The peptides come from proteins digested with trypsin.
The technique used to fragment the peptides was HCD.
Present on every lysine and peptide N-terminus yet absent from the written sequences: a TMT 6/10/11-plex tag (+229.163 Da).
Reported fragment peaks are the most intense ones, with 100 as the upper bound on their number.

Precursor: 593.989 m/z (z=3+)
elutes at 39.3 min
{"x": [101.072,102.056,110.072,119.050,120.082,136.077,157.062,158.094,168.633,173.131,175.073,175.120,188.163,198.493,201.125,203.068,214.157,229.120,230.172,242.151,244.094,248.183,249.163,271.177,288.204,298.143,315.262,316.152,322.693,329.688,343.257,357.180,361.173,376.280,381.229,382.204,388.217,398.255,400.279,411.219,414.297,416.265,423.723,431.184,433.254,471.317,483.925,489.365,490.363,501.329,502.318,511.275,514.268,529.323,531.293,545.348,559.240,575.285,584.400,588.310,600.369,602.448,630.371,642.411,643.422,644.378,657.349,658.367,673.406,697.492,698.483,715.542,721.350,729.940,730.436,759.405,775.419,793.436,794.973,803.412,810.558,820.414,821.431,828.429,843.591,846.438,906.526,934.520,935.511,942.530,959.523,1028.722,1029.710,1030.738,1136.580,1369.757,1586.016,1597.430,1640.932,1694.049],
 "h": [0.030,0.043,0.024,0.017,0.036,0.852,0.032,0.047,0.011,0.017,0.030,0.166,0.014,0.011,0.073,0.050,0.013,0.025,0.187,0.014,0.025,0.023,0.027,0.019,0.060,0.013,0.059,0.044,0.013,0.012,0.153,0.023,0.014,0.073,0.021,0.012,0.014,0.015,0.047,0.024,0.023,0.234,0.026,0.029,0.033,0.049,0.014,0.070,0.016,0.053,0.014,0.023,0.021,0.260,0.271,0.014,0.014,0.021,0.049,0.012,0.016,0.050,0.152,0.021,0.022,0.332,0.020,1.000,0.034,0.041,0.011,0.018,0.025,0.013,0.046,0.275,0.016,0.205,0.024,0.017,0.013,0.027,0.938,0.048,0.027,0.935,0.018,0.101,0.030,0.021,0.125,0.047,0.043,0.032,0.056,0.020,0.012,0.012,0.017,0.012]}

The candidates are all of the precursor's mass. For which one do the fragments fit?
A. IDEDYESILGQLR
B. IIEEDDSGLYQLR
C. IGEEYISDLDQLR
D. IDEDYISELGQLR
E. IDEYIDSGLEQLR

IGEEYISDLDQLR (C). b and y ions with a match: 4 for A, 4 for B, 17 for C, 4 for D and 4 for E.

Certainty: 99%
Peak assignments: 175.120: y1, 288.204: y2, 416.265: y3, 531.293: y4, 644.378: y5, 322.693: y5²⁺, 759.405: y6, 846.438: y7, 423.723: y7²⁺, 959.523: y8, 343.257: b1, 400.279: b2, 529.323: b3, 658.367: b4, 821.431: b5, 934.520: b6, 1136.580: b8, 158.094: y1-NH3, 271.177: y2-NH3, 398.255: y3-H2O, 514.268: y4-NH3, 828.429: y7-H2O, 315.262: a1, 501.329: a3, 630.371: a4, 793.436: a5, 906.526: a6, 588.310: p-NH3³⁺, 173.131: int(IS-CO), 175.073: int(SD-CO), 201.125: int(IS), 203.068: int(SD), 214.157: int(QL-CO), 229.120: int(DL), 242.151: int(QL), 244.094: int(DQ), 298.143: int(ISD-H2O), 316.152: int(ISD), 357.180: int(LDQ), 431.184: int(SDLD), 101.072: imm. Q, 102.056: imm. E, 136.077: imm. Y, 230.172: whole tag